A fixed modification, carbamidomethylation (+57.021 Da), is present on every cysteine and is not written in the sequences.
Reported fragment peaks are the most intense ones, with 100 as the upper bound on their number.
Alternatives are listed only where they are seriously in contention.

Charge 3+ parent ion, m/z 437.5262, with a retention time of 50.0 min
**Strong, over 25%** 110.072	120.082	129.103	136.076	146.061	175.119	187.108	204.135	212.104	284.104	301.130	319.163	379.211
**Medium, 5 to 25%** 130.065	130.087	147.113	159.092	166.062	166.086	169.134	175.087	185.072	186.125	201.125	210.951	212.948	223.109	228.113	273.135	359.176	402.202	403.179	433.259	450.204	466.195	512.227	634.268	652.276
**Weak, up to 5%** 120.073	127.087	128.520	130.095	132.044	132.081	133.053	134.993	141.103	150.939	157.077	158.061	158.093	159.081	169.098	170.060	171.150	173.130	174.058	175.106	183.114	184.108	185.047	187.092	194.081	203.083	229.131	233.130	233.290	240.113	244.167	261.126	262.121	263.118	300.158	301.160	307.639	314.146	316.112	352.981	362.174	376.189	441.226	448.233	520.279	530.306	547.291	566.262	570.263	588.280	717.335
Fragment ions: 301.130 = b2 | 120.082 = Imm-F | 204.135 = y2 | 129.103 = y1-18 | 136.076 = Imm-Y | 212.104 = int(PN) | 187.108 = y2-17 | 110.072 = Imm-H | 319.163 = y3 | 159.092 = Imm-W | 186.125 = y2-18 | 147.113 = y1 | 130.087 = y1-17 | 273.135 = a2 | 512.227 = b4 | 634.268 = y5-18 | 466.195 = y4 | 652.276 = y5 | 402.202 = y4-64 | 588.280 = y5-64 | 262.121 = int(NF) | 184.108 = int(PN-28)
Potential peptides: {"YHPNFWM(+15.99)DGK": "99%"}
Modified residues: oxidation on M7; Monoisotopic mass: 1309.5550 Da; Protein match: Tyrosine-protein kinase ITK/TSK (ITK, Q08881); Location: 120-129

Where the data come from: Sample source (organism): Homo sapiens. The sample was digested using trypsin. Fragmentation was carried out by HCD.